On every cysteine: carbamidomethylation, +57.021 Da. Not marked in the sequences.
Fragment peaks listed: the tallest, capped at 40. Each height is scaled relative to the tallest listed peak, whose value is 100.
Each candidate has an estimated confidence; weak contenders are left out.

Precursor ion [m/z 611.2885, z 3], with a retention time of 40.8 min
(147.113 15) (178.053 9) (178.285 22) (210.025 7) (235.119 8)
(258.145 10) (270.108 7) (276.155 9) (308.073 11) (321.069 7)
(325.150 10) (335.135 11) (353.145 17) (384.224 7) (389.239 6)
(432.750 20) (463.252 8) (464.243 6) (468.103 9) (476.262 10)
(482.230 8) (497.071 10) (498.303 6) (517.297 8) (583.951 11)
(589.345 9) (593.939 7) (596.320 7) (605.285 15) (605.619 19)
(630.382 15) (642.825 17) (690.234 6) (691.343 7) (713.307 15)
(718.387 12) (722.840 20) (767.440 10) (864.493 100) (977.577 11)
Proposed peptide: QGTTCCM[+15.9949]IPHLQIEK, 99%
Modifications: oxidation on M7
Chemical formula: C75H126N22O25S3
Calculated mass: 1830.8427 Da
Precursor error: +0.6 ppm
Explained intensity: 72%
Bond coverage: 10 of 14
Protein match: HTH-type transcriptional regulator ArgP (argP, P0A8S3)
Neutral mass: 1830.844 Da
Residues the ladder does not order: Q1-T4, C6-M7
Peaks accounted for:
147.11	y(1)
235.12	PH internal
258.15	y(2)-18
270.11	b(3)-17
276.16	y(2)
308.07	CM[+15.9949] internal
321.07	CC internal
384.22	y(6)^2
389.24	y(3)
432.75	y(7)^2
468.10	CCM[+15.9949] internal
476.26	PHLQ internal
517.30	y(4)
589.35	PHLQI internal
605.29	p-18^3
605.62	p-18^3 isotope
630.38	y(5)
642.83	y(10)^2
690.23	b(6)-18
713.31	b(12)-18^2
718.39	PHLQIE internal
722.84	y(11)^2
767.44	y(6)
864.49	y(7)
977.58	y(8)

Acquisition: This one is from Escherichia coli. Sample details: run type: fraction series; strain: K12; material: affinity pull-down eluate from cell lysate; genotype: SPA-tagged rpoB; treatment: anti-FLAG pull-down, bait RpoB; extract: sulfo-SDA crosslinked tryptic peptides, peptide size exclusion fraction; fraction: SEC fraction 10. The digest was prepared with trypsin. Data were collected on Orbitrap Fusion Lumos.